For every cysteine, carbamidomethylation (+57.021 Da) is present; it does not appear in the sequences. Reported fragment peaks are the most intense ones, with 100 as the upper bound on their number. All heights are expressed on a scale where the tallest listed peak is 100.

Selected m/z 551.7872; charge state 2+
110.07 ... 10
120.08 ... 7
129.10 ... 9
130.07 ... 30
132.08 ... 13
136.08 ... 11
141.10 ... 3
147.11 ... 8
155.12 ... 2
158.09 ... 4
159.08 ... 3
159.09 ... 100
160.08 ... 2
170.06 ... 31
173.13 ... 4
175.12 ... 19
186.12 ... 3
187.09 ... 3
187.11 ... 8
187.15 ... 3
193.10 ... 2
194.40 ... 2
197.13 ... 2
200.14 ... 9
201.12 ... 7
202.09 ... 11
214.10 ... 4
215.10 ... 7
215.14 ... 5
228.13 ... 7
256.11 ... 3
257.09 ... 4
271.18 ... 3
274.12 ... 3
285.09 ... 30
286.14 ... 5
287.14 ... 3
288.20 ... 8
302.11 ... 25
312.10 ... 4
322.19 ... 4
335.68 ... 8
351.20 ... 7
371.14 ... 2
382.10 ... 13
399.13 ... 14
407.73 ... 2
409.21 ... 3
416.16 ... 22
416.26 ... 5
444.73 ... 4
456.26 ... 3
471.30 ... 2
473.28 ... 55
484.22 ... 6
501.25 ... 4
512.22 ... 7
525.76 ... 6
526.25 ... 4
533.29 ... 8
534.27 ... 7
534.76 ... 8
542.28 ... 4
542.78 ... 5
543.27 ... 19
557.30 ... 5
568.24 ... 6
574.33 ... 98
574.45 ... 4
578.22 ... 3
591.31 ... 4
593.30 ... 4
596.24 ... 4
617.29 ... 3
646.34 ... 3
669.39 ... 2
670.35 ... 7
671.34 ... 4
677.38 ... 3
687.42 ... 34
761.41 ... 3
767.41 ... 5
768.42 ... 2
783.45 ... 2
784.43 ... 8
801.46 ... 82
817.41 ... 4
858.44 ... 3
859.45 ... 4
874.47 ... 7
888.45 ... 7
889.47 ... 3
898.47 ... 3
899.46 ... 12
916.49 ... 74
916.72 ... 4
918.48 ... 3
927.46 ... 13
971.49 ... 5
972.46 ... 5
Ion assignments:
158.09,y(1)-NH3
159.09,Imm-W
175.12,y(1)
197.13,int. LT-H2O
200.14,int. NL-CO
215.14,int. LT
228.13,int. NL
271.18,y(2)-NH3
274.12,a(2)
287.14,int. TGQ
288.20,y(2)
302.11,b(2)
399.13,b(3)-NH3
416.16,b(3)
416.26,y(3)
456.26,y(4)-NH3
473.28,y(4)
512.22,b(4)-NH3
542.78,precursor-H2O(2+)
543.27,precursor-NH3(2+)
557.30,y(5)-NH3
574.33,y(5)
687.42,y(6)
783.45,y(7)-H2O
784.43,y(7)-NH3
801.46,y(7)
899.46,y(8)-NH3
916.49,y(8)
Sequence: WDNLTGQLR
Conf.: 99%
Modifications: none | Elemental formula: C48H75N15O15 | Matched intensity: 59% | Bonds covered: 8 of 8 | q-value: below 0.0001 | Protein's organism: Mus musculus | Precursor neutral mass: 1101.560 Da | Order taken from the database: none

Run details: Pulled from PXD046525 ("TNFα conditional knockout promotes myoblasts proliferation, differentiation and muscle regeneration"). Source species: Mus musculus. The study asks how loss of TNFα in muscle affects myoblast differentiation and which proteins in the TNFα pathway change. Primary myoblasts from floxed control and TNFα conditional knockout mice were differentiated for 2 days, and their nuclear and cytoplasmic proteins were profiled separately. Experimental condition: material: primary myoblasts; genotype: floxed control (Tnf flox); time: 2 days differentiation; extract: nuclear protein fraction. The peptides come from proteins digested with trypsin. MS instrument: Orbitrap Exploris 480 | fragmentation: HCD.